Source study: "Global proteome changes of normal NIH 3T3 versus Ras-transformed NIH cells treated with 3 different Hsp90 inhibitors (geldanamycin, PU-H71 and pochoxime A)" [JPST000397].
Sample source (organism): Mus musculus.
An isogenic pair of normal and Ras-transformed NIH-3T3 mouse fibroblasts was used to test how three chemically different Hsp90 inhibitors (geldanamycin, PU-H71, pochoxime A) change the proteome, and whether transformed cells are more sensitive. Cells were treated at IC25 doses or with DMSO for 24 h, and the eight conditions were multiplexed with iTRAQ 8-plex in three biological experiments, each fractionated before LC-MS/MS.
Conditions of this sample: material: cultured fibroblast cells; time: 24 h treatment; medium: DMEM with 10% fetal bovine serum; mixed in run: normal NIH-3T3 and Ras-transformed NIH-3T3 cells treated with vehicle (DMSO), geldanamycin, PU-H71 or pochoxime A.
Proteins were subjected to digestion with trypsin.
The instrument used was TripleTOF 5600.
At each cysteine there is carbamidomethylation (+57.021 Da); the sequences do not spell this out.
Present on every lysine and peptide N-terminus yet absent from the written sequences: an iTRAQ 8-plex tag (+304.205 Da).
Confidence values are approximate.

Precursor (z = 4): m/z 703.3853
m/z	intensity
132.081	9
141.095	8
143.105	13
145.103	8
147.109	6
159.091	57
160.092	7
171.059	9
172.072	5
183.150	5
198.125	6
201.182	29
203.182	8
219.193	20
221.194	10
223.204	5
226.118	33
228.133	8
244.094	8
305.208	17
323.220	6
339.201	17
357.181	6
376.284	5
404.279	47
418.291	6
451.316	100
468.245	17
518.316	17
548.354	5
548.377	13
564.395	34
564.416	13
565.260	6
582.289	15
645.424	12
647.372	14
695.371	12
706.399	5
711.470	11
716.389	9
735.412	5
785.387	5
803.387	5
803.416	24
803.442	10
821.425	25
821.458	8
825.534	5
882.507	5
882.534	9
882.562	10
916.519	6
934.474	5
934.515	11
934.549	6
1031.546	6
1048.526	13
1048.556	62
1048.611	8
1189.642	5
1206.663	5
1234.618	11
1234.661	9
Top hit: VNESSLNWPQLENIGNFIK (confident)
Modified residues: only the fixed ones; Calculated mass: 2809.5224 Da; Precursor mass error: -3.7 ppm; Share of listed intensity explained: 64%; Cleavages seen: 11 of 18; Stretches of unproven order: P9-I14, G15-N16
Ion assignments: 451.32 y1 | 564.40 y2 | 711.47 y3 | 882.53 y5 | 404.28 b1 | 518.32 b2 | 647.37 b3 | 821.43 b5 | 934.52 b6 | 1048.56 b7 | 1234.62 b8 | 716.39 b4-H2O | 803.42 b5-H2O | 916.52 b6-H2O | 1031.55 b7-NH3 | 376.28 a1 | 172.07 int GN | 226.12 int PQ | 228.13 int LN | 339.20 int PQL | 468.25 int PQLE | 582.29 int PQLEN | 695.37 int PQLENI | 159.09 imm(W) | 305.21 tag ion